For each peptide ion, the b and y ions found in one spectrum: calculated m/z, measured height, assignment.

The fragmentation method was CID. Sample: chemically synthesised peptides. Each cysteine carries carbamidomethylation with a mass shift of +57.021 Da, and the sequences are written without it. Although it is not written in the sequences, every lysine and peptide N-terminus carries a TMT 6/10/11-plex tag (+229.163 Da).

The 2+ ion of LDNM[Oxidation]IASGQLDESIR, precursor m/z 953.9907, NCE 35
  504.278 100 "y4"
  832.444 89 "b5"
  458.281 83 "b2"
  1403.704 44 "b11"
  1075.538 39 "y10"
  903.481 33 "b6"
  1004.501 33 "y9"
  1449.700 28 "y13"
  375.235 22 "y3"
  459.238 22 "y8(2+)"
  572.324 22 "b3"
  917.469 22 "y8"
  719.360 17 "b4"
  732.389 17 "y6"
  1188.622 17 "y11"
  343.254 11 "b1"
  619.305 11 "y5"
  725.354 11 "y13(2+)"
  860.447 11 "y7"
  990.513 11 "b7"
  1175.593 11 "b9"
  1532.746 11 "b12"
  1288.677 6 "b10"
  1335.657 6 "y12"
  1564.727 6 "y14"
  1732.862 6 "b14"

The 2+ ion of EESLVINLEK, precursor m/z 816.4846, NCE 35
  787.440 100 "b5"
  845.529 85 "y5"
  688.371 67 "b4"
  732.445 67 "y4"
  900.524 52 "b6"
  944.598 50 "y6"
  1144.714 40 "y8"
  376.276 36 "y1"
  575.287 34 "b3"
  1256.694 33 "b9"
  1014.567 31 "b7"
  488.255 26 "b2"
  505.318 23 "y2"
  618.402 23 "y3"
  1273.756 23 "y9"
  1127.651 22 "b8"
  359.213 18 "b1"
  1057.682 18 "y7"

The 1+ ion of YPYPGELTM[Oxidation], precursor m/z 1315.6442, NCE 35
  923.418 100 "y8"
  653.350 71 "b3"
  936.466 64 "b6"
  663.302 63 "y6"
  1150.598 62 "b8"
  1049.551 53 "b7"
  393.234 10 "b1"
  807.424 6 "b5"
  490.286 4 "b2"
  826.365 4 "y7"
  750.402 1 "b4"

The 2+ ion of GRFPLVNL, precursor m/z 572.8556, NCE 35
  507.308 100 "b7(2+)"
  450.287 22 "b6(2+)"
  400.753 15 "b5(2+)"
  899.566 10 "b6"
  555.350 8 "y5"
  800.498 6 "b5"
  443.293 5 "b2"
  246.145 4 "y2"
  287.192 3 "b1"
  590.361 3 "b3"
  702.419 2 "y6"
  344.211 1 "b4(2+)"
  345.213 1 "y3"
  429.763 1 "y7(2+)"
  858.520 1 "y7"
  1013.609 1 "b7"

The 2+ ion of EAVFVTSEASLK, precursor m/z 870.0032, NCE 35
  964.551 100 "y7"
  1210.688 88 "y9"
  676.387 83 "b4"
  775.455 78 "b5"
  529.318 73 "b3"
  647.429 52 "y4"
  430.250 50 "b2"
  1063.620 48 "y8"
  776.472 39 "y5"
  376.276 33 "y1"
  359.213 30 "b1"
  576.392 30 "y3"
  1309.756 25 "y10"
  1092.578 24 "b8"
  1380.794 23 "y11"
  1163.615 20 "b9"
  489.360 17 "y2"
  863.504 15 "y6"
  1250.647 14 "b10"
  963.535 12 "b7"
  876.503 11 "b6"
  1363.731 5 "b11"
  482.779 1 "y7(2+)"

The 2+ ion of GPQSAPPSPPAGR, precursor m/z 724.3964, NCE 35
  778.421 100 "y8"
  670.372 72 "b5"
  951.510 33 "b8"
  599.335 32 "b4"
  497.283 28 "y5"
  936.490 18 "y10"
  849.458 16 "y9"
  1161.601 15 "y12"
  512.303 11 "b3"
  681.368 10 "y7"
  287.192 8 "b1"
  1273.674 6 "b12"
  584.315 5 "y6"
  341.188 4 "y7(2+)"
  581.304 4 "y12(2+)"
  767.425 4 "b6"
  400.230 3 "y4"
  384.244 2 "b2"
  1064.548 1 "y11"
  1216.652 1 "b11"